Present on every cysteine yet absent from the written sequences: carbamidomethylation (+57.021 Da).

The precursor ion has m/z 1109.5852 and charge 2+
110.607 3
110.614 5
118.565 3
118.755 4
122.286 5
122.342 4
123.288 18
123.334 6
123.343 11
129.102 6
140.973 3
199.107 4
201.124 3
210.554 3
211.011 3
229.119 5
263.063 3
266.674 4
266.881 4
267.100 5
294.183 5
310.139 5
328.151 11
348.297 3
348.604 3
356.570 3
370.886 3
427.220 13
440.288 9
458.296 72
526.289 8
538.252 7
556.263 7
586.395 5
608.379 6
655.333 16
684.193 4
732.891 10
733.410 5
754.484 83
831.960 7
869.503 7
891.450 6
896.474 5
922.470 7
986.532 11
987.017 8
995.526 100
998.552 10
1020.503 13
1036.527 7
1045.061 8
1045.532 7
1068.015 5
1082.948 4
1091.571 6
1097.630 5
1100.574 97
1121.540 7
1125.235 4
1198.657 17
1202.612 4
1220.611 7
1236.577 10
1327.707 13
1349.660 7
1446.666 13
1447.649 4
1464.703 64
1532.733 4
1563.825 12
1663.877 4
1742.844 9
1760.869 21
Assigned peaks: 458.296 y4, 586.395 y5 +K, 754.484 y7 +PA, 869.503 y8 +D, 998.552 y9 +E, 1097.630 y10 +V, 1198.657 y11 +T, 1327.707 y12 +E, 732.891 y13++ +H, 1563.825 y14 +V, 831.960 y15++ +V, 896.474 y16++ +E, 995.526 y18++ +PT, 1045.061 y19++ +V, 229.119 b2 +EV, 427.220 b4 +PT, 556.263 b5 +E, 655.333 b6 +V, 891.450 b8 +VH, 1020.503 b9 +E, 1121.540 b10 +T, 1220.611 b11 +V, 1349.660 b12 +E, 1464.703 b13 +D, 1760.869 b16 +PAK, 1036.527 b19++ +PTL, 129.102 y1-H2O, 440.288 y4-H2O, 986.532 y18-H2O++, 987.017 y18-NH3++, 538.252 b5-H2O, 1202.612 b11-H2O, 1446.666 b13-H2O, 1742.844 b16-H2O, 201.124 a2, 1100.574 parent-H2O++, 199.107 int. PT, 310.139 int. PTE-H2O, 328.151 int. PTE, 526.289 int. PTEVV, 608.379 int. PAKPTL
ID: EVPTEVVHETVEDPAKPTLK
Confidence: 99%
Elemental formula: C98H160N24O34; Theoretical neutral mass: 2217.1529 Da; Error: +1.3 ppm; Cleavages seen: 15 of 19; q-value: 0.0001; From protein: Uncharacterized protein (AXG93_3751s1060, A0A176W0X1); Order taken from the database: P3-T4, P14-A15, P17-L19

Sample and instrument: Sample source (organism): Marchantia polymorpha. Protease for the digest: trypsin. Instrument: Q Exactive Plus (fragmentation by HCD).